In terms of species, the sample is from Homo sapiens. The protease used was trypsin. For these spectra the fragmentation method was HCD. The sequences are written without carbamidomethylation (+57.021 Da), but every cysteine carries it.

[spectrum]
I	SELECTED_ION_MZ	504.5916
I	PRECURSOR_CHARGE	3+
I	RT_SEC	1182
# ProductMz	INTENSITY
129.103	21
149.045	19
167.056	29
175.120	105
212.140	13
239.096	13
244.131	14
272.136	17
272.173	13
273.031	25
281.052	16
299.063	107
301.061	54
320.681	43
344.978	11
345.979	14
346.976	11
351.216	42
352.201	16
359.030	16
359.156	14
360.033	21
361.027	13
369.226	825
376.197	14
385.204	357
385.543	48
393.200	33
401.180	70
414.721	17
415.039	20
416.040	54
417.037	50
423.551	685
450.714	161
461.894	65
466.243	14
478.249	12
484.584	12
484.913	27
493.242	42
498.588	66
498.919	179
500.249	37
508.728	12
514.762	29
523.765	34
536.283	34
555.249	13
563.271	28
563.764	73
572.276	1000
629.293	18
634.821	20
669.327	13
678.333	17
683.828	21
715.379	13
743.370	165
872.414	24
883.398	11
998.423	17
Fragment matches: 175.12 [y1], 244.13 [b2], 272.14 [internal DR], 272.17 [y2], 320.68 [y5++], 351.22 [y3-H2O], 352.20 [y3-NH3], 359.16 [b3], 369.23 [y3], 376.20 [y6-H2O++], 385.20 [y6++], 401.18 [internal ERD], 423.55 [y10+++], 461.89 [y11+++], 466.24 [y4-H2O], 498.59 [precursor-H2O+++], 498.92 [precursor-NH3+++], 500.25 [internal DRVE], 514.76 [b8++], 563.27 [b9-H2O++], 563.76 [b9-NH3++], 572.28 [b9++], 634.82 [y10++], 669.33 [b11++], 683.83 [y11-NH3++], 715.38 [a6], 743.37 [b6], 872.41 [b7]
Rank 1: KDDRVEERDPPR 0.99
Modified residues: none; Error: +2.7 ppm; Protein's organism: Homo sapiens; Order not shown by the fragments: R4-E6